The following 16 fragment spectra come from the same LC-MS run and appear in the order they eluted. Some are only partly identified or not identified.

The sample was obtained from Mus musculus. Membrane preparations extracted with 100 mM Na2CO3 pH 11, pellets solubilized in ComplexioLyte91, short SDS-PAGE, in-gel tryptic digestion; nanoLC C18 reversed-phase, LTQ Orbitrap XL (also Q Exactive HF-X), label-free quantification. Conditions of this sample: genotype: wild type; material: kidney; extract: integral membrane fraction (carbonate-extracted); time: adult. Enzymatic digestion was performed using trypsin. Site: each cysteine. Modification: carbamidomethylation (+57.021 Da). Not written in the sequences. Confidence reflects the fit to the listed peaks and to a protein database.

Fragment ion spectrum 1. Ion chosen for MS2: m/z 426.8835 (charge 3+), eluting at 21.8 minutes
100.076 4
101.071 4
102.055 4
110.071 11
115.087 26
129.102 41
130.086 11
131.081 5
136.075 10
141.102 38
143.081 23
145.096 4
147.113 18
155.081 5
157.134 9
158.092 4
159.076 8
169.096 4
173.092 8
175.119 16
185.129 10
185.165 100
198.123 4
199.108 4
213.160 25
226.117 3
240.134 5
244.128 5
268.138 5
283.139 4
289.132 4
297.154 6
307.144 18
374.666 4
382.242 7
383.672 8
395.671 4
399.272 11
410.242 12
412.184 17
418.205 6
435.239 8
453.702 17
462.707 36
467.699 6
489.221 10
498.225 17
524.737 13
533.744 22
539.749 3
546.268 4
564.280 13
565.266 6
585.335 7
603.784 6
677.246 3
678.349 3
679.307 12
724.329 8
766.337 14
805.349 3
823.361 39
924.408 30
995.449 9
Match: VIAATGSDEKCK
Est. probability: 0.99
Runners-up: none
Error: +0.1 ppm; Intensity explained: 75%; Backbone bonds with an ion: 10 of 11; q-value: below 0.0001; Taxon: Mus musculus
What each peak is: 147.113 y1; 307.144 y2; 435.239 y3; 564.280 y4; 679.307 y5; 766.337 y6; 383.672 y6^2+; 823.361 y7; 412.184 y7^2+; 924.408 y8; 462.707 y8^2+; 995.449 y9; 498.225 y9^2+; 533.744 y10^2+; 213.160 b2; 129.102 y1-H2O; 130.086 y1-NH3; 289.132 y2-H2O; 546.268 y4-H2O; 374.666 y6-H2O^2+; 805.349 y7-H2O; 453.702 y8-H2O^2+; 489.221 y9-H2O^2+; 524.737 y10-H2O^2+; 185.165 a2; 115.087 internal AA-CO; 131.081 internal TG-CO; 143.081 internal AA; 145.096 internal AT-CO; 155.081 internal AT-H2O; 157.134 internal IA-CO; 159.076 internal TG; 173.092 internal AT; 185.129 internal IA; 226.117 internal AAT-H2O; 244.128 internal AAT; 102.055 imm. E

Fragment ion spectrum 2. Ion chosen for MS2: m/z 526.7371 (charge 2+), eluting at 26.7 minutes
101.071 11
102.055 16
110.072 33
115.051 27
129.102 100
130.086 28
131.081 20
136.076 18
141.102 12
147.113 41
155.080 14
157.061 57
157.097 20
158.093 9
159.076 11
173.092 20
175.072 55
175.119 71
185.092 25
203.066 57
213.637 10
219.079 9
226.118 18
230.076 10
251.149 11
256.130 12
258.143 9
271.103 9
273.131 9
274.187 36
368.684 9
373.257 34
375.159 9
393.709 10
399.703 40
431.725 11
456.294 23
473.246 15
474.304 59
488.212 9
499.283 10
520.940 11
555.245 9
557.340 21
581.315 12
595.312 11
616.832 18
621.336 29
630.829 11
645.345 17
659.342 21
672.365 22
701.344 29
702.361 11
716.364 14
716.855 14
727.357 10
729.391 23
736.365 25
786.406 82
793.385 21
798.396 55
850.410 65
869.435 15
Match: SDGGDM[Oxidation]TVVR
Est. probability: 0.99
Runners-up: none
Error: -0.7 ppm; Intensity explained: 42%; Backbone bonds with an ion: 8 of 9; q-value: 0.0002; Taxon: Mus musculus
What each peak is: 175.119 y1; 274.187 y2; 373.257 y3; 474.304 y4; 621.336 y5; 736.365 y6; 368.684 y6^2+; 793.385 y7; 850.410 y8; 203.066 b2; 158.093 y1-NH3; 456.294 y4-H2O; 557.340 y5-CH4SO; 672.365 y6-CH4SO; 729.391 y7-CH4SO; 786.406 y8-CH4SO; 175.072 a2; 230.076 internal DGG

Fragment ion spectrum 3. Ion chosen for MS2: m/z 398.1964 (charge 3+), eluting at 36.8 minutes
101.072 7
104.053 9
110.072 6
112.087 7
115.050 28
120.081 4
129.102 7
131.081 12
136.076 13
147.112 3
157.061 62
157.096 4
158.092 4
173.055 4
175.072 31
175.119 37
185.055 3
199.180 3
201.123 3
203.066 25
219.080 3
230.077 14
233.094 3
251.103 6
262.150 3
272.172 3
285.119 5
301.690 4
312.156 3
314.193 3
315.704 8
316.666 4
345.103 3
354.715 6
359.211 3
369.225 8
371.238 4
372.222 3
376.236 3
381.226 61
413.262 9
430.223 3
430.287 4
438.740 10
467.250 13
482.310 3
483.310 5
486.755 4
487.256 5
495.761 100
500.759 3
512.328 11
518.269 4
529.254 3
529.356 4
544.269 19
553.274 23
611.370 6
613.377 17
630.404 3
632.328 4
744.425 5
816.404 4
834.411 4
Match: SDGGDMTVVRR
Est. probability: 0.99
Runners-up: none
Error: +0.6 ppm; Intensity explained: 69%; Backbone bonds with an ion: 9 of 10; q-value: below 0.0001; Taxon: Mus musculus
What each peak is: 175.119 y1; 430.287 y3; 529.356 y4; 630.404 y5; 315.704 y5^2+; 381.226 y6^2+; 438.740 y7^2+; 467.250 y8^2+; 495.761 y9^2+; 553.274 y10^2+; 203.066 b2; 158.092 y1-NH3; 314.193 y2-NH3; 413.262 y3-NH3; 512.328 y4-NH3; 613.377 y5-NH3; 744.425 y6-NH3; 372.222 y6-H2O^2+; 430.223 y7-NH3^2+; 486.755 y9-H2O^2+; 544.269 y10-H2O^2+; 185.055 b2-H2O; 175.072 a2; 115.050 internal GG; 173.055 internal DG; 201.123 internal TV; 230.077 internal DGG; 233.094 internal MT; 345.103 internal DGGD; 104.053 imm. M; 112.087 imm. R-NH3

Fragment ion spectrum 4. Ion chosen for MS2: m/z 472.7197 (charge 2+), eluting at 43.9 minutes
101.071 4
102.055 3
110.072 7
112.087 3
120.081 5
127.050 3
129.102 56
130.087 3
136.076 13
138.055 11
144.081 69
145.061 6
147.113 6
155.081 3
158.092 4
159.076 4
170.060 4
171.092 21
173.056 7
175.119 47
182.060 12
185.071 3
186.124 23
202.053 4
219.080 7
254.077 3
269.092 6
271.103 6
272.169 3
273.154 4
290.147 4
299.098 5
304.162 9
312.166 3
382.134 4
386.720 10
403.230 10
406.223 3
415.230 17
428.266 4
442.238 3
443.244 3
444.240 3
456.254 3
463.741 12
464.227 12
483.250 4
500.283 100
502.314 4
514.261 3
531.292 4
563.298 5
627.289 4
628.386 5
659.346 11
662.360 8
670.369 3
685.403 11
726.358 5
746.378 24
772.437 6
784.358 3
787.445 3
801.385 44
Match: MSYLQM[Oxidation]R
Est. probability: 0.45
Runners-up: AM[Oxidation]VAFSM[Oxidation]R (0.15); none of these (0.40)
More than one sequence is compatible with the scan.
What each peak is, taking the likeliest candidate: 175.119 y1; 563.298 y4; 726.358 y5; 219.080 b2; 158.092 y1-NH3; 662.360 y5-CH4SO; 101.071 imm. Q; 112.087 imm. R-NH3; 136.076 imm. Y

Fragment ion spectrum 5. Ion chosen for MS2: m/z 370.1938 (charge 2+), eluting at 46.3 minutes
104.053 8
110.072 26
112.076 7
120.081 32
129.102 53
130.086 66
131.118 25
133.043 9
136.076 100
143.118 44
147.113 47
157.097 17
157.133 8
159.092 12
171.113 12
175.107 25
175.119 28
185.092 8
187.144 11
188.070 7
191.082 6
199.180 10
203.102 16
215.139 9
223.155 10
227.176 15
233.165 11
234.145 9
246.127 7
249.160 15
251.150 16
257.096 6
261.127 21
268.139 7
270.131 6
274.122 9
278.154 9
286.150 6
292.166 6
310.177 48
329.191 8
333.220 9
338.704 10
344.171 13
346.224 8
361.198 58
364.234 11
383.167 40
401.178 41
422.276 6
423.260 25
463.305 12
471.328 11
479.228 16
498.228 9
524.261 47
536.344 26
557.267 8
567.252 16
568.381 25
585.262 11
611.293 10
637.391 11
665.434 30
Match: FLSGGMK
Est. probability: 0.85
Runners-up: none of these (0.15)
Error: -0.5 ppm; Intensity explained: 21%; Backbone bonds with an ion: 3 of 6; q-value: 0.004
What each peak is: 147.113 y1; 278.154 y2; 479.228 y5; 129.102 y1-H2O; 130.086 y1-NH3; 261.127 y2-NH3; 233.165 a2; 104.053 imm. M; 120.081 imm. F
Likely interfering peptide: ERDPSYWR (3+, m/z 370.18): 175.119 y1; 286.150 b2; 361.198 y2; 401.178 b3; 498.228 b4; 524.261 y3; 585.262 b5; 611.293 y4

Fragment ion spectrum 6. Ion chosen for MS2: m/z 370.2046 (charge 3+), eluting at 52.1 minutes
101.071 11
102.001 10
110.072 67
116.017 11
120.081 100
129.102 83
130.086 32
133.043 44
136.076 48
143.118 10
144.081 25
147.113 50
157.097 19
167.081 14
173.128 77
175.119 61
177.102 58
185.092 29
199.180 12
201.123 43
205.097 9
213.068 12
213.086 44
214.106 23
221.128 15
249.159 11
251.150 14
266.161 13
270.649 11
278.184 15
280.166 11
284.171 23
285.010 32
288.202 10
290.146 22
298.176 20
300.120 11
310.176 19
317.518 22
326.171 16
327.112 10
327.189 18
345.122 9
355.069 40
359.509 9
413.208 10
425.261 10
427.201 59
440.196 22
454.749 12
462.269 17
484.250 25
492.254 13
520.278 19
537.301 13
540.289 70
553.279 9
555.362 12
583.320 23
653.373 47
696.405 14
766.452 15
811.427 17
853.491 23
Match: LSPDIVAEHK
Est. probability: 0.99
Runners-up: none
Error: -0.4 ppm; Intensity explained: 32%; Backbone bonds with an ion: 7 of 9; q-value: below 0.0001; Taxon: Mus musculus
What each peak is: 147.113 y1; 284.171 y2; 484.250 y4; 583.320 y5; 811.427 y7; 454.749 y8^2+; 201.123 b2; 298.176 b3; 413.208 b4; 129.102 y1-H2O; 130.086 y1-NH3; 266.161 y2-H2O; 280.166 b3-H2O; 173.128 a2; 300.120 internal SPD; 326.171 internal PDI; 110.072 imm. H
Likely interfering peptide: CPSIILHDR (3+, m/z 370.86): 175.119 y1; 290.146 y2; 345.122 b3; 540.289 y4; 653.373 y5; 766.452 y6; 853.491 y7

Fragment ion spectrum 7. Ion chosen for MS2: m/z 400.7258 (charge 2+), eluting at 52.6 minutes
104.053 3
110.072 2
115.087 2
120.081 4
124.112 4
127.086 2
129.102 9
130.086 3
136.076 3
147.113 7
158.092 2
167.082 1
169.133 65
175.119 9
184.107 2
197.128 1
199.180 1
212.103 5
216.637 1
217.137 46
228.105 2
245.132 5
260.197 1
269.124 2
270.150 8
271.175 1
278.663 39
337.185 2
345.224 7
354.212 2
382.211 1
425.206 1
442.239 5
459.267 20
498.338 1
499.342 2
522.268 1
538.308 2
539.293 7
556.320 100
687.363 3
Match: LMPNGLR
Est. probability: 0.99
Runners-up: none
Error: -0.5 ppm; Intensity explained: 69%; Backbone bonds with an ion: 5 of 6; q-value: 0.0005
What each peak is: 175.119 y1; 345.224 y3; 459.267 y4; 556.320 y5; 278.663 y5^2+; 687.363 y6; 245.132 b2; 158.092 y1-NH3; 271.175 y2-NH3; 442.239 y4-NH3; 539.293 y5-NH3; 270.150 y5-NH3^2+; 217.137 a2; 184.107 internal PN-CO; 212.103 internal PN; 269.124 internal PNG; 382.211 internal PNGL; 104.053 imm. M

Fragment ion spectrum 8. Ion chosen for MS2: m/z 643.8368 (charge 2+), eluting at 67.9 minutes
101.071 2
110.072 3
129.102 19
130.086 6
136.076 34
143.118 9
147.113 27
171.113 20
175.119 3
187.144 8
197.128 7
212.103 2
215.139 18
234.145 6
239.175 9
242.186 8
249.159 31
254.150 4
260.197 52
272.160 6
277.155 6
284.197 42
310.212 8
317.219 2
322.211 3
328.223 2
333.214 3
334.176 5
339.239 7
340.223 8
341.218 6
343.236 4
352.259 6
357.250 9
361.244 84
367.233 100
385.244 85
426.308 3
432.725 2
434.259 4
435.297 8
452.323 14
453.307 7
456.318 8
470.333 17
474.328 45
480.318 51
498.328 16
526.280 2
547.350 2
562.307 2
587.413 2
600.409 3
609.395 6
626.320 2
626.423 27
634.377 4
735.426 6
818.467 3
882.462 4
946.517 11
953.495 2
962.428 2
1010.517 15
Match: YLGAM[Oxidation]TSLTVSK
Est. probability: 0.99
Runners-up: none
Error: +0.2 ppm; Intensity explained: 21%; Backbone bonds with an ion: 11 of 11; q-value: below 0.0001; Taxon: Mus musculus
What each peak is: 147.113 y1; 234.145 y2; 333.214 y3; 434.259 y4; 547.350 y5; 634.377 y6; 735.426 y7; 882.462 y8; 953.495 y9; 1010.517 y10; 562.307 y11^2+; 277.155 b2; 334.176 b3; 129.102 y1-H2O; 130.086 y1-NH3; 818.467 y8-CH4SO; 432.725 y8-H2O^2+; 946.517 y10-CH4SO; 249.159 a2; 136.076 imm. Y

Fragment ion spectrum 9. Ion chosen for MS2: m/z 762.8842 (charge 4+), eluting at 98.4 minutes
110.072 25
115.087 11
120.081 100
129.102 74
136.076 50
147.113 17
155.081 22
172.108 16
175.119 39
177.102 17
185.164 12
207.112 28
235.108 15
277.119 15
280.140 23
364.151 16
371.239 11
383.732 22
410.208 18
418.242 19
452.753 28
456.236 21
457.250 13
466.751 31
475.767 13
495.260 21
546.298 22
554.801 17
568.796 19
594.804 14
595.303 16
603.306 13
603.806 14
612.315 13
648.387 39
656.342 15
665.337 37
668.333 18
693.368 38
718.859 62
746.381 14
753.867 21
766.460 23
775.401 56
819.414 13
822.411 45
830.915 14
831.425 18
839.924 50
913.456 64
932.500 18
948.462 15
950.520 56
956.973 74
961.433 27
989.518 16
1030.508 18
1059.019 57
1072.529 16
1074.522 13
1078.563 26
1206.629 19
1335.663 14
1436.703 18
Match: AAHKQEPGLGFSFELTEQQKEFQATAR
Est. probability: 0.99
Runners-up: none
Error: -0.8 ppm; Intensity explained: 68%; Backbone bonds with an ion: 18 of 26; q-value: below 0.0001; Taxon: Mus musculus
What each peak is: 175.119 y1; 418.242 y4; 546.298 y5; 693.368 y6; 822.411 y7; 1078.563 y9; 1206.629 y10; 603.806 y10^2+; 1335.663 y11; 668.333 y11^2+; 1436.703 y12; 718.859 y12^2+; 775.401 y13^2+; 839.924 y14^2+; 913.456 y15^2+; 956.973 y16^2+; 1030.508 y17^2+; 1059.019 y18^2+; 280.140 b3; 665.337 b6; 819.414 b8; 410.208 b8^2+; 932.500 b9; 466.751 b9^2+; 989.518 b10; 495.260 b10^2+; 568.796 b11^2+; 612.315 b12^2+; 594.804 y10-H2O^2+; 595.303 y10-NH3^2+; 830.915 y14-H2O^2+; 948.462 y16-NH3^2+; 603.306 b12-H2O^2+; 115.087 a2; 155.081 internal PG; 207.112 internal FS-CO; 235.108 internal FS; 277.119 internal FE; 364.151 internal SFE; 110.072 imm. H; 120.081 imm. F

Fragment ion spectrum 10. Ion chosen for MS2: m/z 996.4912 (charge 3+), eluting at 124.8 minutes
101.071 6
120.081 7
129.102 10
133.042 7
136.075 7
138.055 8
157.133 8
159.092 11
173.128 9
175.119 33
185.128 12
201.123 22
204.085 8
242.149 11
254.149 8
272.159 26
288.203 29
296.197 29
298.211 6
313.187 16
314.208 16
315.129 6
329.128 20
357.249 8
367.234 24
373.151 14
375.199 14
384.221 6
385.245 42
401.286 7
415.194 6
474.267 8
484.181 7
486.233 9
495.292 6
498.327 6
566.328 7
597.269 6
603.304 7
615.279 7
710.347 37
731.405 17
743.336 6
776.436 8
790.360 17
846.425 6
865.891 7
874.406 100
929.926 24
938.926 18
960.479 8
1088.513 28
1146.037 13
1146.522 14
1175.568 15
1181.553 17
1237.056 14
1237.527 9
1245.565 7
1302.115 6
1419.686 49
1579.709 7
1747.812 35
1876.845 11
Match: ISIALQADWIEPACPFSQNDKEVAER
Est. probability: 0.99
Runners-up: none
Error: +0.8 ppm; Intensity explained: 82%; Backbone bonds with an ion: 18 of 25; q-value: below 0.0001; Taxon: Mus musculus
What each peak is: 175.119 y1; 375.199 y3; 474.267 y4; 603.304 y5; 731.405 y6; 846.425 y7; 960.479 y8; 1175.568 y10; 1419.686 y12; 710.347 y12^2+; 1579.709 y13; 790.360 y13^2+; 1747.812 y15; 874.406 y15^2+; 1876.845 y16; 938.926 y16^2+; 1146.037 y19^2+; 1181.553 y20^2+; 1245.565 y21^2+; 1302.115 y22^2+; 201.123 b2; 314.208 b3; 385.245 b4; 498.327 b5; 865.891 y15-NH3^2+; 929.926 y16-H2O^2+; 1237.056 y21-NH3^2+; 296.197 b3-H2O; 367.234 b4-H2O; 173.128 a2; 357.249 a4; 157.133 internal IA-CO; 185.128 internal IA; 242.149 internal LQ; 254.149 internal SIA-H2O; 272.159 internal SIA; 298.211 internal IAL; 313.187 internal ALQ; 315.129 internal QAD; 329.128 internal PAC; 373.151 internal ADW; 384.221 internal ALQA; 486.233 internal ADWI; 101.071 imm. Q; 120.081 imm. F; 133.042 imm. C(cam); 159.092 imm. W

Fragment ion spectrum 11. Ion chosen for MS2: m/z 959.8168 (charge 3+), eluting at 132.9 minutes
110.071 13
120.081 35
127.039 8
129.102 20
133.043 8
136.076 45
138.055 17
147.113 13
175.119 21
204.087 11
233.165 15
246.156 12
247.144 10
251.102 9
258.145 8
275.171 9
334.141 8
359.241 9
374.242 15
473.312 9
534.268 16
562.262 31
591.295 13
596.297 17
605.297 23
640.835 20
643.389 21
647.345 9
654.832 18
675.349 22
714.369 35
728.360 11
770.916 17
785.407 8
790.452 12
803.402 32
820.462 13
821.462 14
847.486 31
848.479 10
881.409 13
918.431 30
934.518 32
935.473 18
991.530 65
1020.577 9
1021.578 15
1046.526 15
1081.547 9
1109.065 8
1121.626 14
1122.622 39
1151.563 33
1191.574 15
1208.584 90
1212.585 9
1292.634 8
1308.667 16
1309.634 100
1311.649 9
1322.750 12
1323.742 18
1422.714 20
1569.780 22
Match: [Gln->pyro-Glu]-QVVDHLQDKYVFITGCGSGFGNLLAR
Est. probability: 0.99
Runners-up: none
Error: +0.2 ppm; Intensity explained: 64%; Backbone bonds with an ion: 19 of 25; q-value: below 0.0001; Taxon: Mus musculus
What each peak is: 175.119 y1; 246.156 y2; 359.241 y3; 643.389 y6; 790.452 y7; 847.486 y8; 934.518 y9; 991.530 y10; 1151.563 y11; 1208.584 y12; 1309.634 y13; 1422.714 y14; 1569.780 y15; 562.262 b5; 675.349 b6; 803.402 b7; 918.431 b8; 1046.526 b9; 605.297 b10^2+; 1308.667 b11; 654.832 b11^2+; 728.360 b12^2+; 1191.574 b10-H2O; 596.297 b10-H2O^2+; 534.268 a5; 247.144 internal VF; 110.071 imm. H; 120.081 imm. F; 133.043 imm. C(cam); 136.076 imm. Y

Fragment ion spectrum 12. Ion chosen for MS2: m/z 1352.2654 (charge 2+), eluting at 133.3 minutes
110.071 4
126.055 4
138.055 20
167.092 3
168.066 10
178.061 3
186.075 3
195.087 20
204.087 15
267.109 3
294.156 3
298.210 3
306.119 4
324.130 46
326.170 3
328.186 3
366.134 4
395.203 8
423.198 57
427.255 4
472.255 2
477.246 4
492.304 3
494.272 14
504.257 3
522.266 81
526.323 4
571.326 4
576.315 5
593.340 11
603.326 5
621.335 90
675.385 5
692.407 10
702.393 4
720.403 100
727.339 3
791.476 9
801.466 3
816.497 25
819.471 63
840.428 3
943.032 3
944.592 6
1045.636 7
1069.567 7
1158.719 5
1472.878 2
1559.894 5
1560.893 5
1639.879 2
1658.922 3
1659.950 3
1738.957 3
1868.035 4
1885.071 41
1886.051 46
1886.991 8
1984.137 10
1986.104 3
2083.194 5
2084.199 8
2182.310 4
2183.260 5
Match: GHEVVVVVPEVSWQLTKPLNFVVK
Est. probability: 0.99
Runners-up: none
Error: +0.1 ppm; Intensity explained: 80%; Backbone bonds with an ion: 12 of 23; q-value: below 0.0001; Taxon: Mus musculus
What each peak is: 816.497 y7; 944.592 y8; 1045.636 y9; 1158.719 y10; 1559.894 y13; 1885.071 y16; 943.032 y16^2+; 1984.137 y17; 2083.194 y18; 195.087 b2; 324.130 b3; 423.198 b4; 522.266 b5; 621.335 b6; 720.403 b7; 819.471 b8; 1868.035 y16-NH3; 306.119 b3-H2O; 504.257 b5-H2O; 603.326 b6-H2O; 702.393 b7-H2O; 801.466 b8-H2O; 167.092 a2; 395.203 a4; 494.272 a5; 593.340 a6; 692.407 a7; 791.476 a8; 267.109 internal HE; 298.210 internal VVV; 326.170 internal VPE; 328.186 internal EVV; 427.255 internal EVVV; 472.255 internal PLNF; 571.326 internal PLNFV; 727.339 internal PEVSWQ; 110.071 imm. H; 1560.893 y13 iso1; 2084.199 y18 iso1

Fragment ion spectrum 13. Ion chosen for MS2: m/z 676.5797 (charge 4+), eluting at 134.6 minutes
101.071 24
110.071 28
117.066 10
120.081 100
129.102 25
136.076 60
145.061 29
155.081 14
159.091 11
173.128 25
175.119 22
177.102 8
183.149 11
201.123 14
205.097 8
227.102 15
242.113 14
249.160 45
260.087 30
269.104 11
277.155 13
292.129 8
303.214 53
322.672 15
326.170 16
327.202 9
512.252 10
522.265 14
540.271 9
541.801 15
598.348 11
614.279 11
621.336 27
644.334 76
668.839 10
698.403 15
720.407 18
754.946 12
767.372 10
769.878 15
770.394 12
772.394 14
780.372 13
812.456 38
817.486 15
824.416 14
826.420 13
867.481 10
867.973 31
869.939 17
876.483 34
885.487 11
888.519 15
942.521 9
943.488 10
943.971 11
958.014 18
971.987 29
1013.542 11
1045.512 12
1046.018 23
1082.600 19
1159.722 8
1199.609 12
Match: SGDPGSLFGFSLAMHWQLQPEDKR
Est. probability: 0.99
Runners-up: none
Error: -0.5 ppm; Intensity explained: 55%; Backbone bonds with an ion: 15 of 23; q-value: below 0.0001; Taxon: Mus musculus
What each peak is: 175.119 y1; 303.214 y2; 644.334 y5; 322.672 y5^2+; 772.394 y6; 885.487 y7; 1013.542 y8; 1199.609 y9; 668.839 y10^2+; 769.878 y12^2+; 826.420 y13^2+; 869.939 y14^2+; 971.987 y16^2+; 1045.512 y17^2+; 145.061 b2; 260.087 b3; 614.279 b7; 117.066 a2; 155.081 internal PG; 173.128 internal SL-CO; 177.102 internal FG-CO; 201.123 internal SL; 205.097 internal FG; 227.102 internal PE; 242.113 internal PGS; 269.104 internal MH; 292.129 internal GFS; 101.071 imm. Q; 110.071 imm. H; 120.081 imm. F; 159.091 imm. W; 1046.018 y17^2+ iso1

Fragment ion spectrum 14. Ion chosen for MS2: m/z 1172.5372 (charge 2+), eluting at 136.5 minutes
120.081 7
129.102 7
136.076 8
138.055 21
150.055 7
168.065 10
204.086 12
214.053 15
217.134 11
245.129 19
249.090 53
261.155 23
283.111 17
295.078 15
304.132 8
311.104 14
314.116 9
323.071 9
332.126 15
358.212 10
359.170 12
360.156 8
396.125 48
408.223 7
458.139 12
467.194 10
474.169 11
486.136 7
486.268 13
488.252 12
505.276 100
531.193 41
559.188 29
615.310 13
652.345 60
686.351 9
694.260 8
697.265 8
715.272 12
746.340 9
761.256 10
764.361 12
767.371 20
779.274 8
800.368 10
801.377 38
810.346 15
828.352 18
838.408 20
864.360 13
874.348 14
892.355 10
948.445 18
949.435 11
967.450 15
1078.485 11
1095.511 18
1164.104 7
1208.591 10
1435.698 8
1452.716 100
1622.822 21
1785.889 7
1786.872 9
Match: TM[Oxidation]M[Oxidation]YYGLPFIQEADFPFNK
Est. probability: 0.99
Runners-up: none
Error: +0.3 ppm; Intensity explained: 77%; Backbone bonds with an ion: 15 of 18; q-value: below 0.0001; Taxon: Mus musculus
What each peak is: 261.155 y2; 408.223 y3; 505.276 y4; 652.345 y5; 767.371 y6; 838.408 y7; 967.450 y8; 1095.511 y9; 1208.591 y10; 1452.716 y12; 1622.822 y14; 1785.889 y15; 249.090 b2; 396.125 b3; 559.188 b4; 779.274 b6; 892.355 b7; 129.102 y1-H2O; 488.252 y4-NH3; 949.435 y8-H2O; 1078.485 y9-NH3; 1435.698 y12-NH3; 332.126 b3-CH4SO; 715.272 b6-CH4SO; 761.256 b6-H2O; 874.348 b7-H2O; 531.193 a4; 864.360 a7; 217.134 internal PF-CO; 245.129 internal PF; 283.111 internal M[Oxidation]Y-CO; 295.078 internal M[Oxidation]M[Oxidation]; 311.104 internal M[Oxidation]Y; 358.212 internal LPF; 359.170 internal PFN; 360.156 internal DFP; 458.139 internal M[Oxidation]M[Oxidation]Y; 474.169 internal M[Oxidation]YY; 486.268 internal PFIQ; 615.310 internal PFIQE; 686.351 internal PFIQEA; 120.081 imm. F; 136.076 imm. Y

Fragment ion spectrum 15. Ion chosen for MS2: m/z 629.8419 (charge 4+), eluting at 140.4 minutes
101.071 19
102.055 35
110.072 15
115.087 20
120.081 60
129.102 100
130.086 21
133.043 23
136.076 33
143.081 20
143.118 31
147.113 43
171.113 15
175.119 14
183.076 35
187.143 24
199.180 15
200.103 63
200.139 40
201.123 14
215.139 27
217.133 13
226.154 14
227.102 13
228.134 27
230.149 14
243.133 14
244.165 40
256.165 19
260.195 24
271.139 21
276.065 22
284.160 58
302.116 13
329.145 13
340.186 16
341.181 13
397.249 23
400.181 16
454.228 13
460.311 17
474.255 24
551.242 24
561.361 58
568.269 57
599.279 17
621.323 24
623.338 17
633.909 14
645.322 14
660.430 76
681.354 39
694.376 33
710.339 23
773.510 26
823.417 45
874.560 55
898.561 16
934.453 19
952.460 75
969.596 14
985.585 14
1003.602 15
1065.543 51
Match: AQAEQALSEKESQIETLVTSLLK
Est. probability: 0.99
Runners-up: none
Error: +0.2 ppm; Intensity explained: 38%; Backbone bonds with an ion: 13 of 22; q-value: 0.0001; Taxon: Mus musculus
What each peak is: 147.113 y1; 260.195 y2; 187.143 y3^2+; 460.311 y4; 561.361 y5; 660.430 y6; 773.510 y7; 874.560 y8; 1003.602 y9; 200.103 b2; 271.139 b3; 400.181 b4; 599.279 b6; 129.102 y1-H2O; 130.086 y1-NH3; 985.585 y9-H2O; 183.076 b2-NH3; 329.145 internal QAE; 101.071 imm. Q; 102.055 imm. E

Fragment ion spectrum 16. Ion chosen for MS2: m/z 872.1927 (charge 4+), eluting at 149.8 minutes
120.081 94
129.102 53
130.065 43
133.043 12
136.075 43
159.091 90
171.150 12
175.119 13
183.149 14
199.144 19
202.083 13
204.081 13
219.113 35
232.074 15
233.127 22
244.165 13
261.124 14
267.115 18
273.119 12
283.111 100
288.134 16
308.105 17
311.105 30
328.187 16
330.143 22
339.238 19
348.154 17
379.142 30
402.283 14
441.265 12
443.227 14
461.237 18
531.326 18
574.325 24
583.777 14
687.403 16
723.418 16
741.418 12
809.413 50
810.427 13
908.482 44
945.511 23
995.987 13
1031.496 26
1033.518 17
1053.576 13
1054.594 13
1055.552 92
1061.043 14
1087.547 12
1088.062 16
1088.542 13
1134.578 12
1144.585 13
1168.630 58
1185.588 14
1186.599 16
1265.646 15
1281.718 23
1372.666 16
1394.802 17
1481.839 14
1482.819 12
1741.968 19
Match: M[Oxidation]YPLKPTWWFCAFPYSLLIFVYDEVRK
Est. probability: 0.90
Runners-up: none
Error: +0.7 ppm; Intensity explained: 70%; Backbone bonds with an ion: 12 of 26; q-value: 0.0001; Taxon: Mus musculus
What each peak is: 402.283 y3; 531.326 y4; 809.413 y6; 908.482 y7; 1055.552 y8; 1168.630 y9; 1281.718 y10; 1394.802 y11; 1481.839 y12; 741.418 y12^2+; 1741.968 y14; 311.105 b2; 1033.518 b8; 129.102 y1-H2O; 283.111 a2; 204.081 internal CA-CO; 219.113 internal AF; 232.074 internal CA; 233.127 internal YP-CO; 261.124 internal YP; 288.134 internal TW; 308.105 internal FC; 330.143 internal PYS-H2O; 339.238 internal PLK; 348.154 internal PYS; 379.142 internal FCA; 461.237 internal PYSL; 574.325 internal PYSLL; 687.403 internal PYSLLI; 723.418 internal PLKPTW; 120.081 imm. F; 133.043 imm. C(cam); 136.075 imm. Y; 159.091 imm. W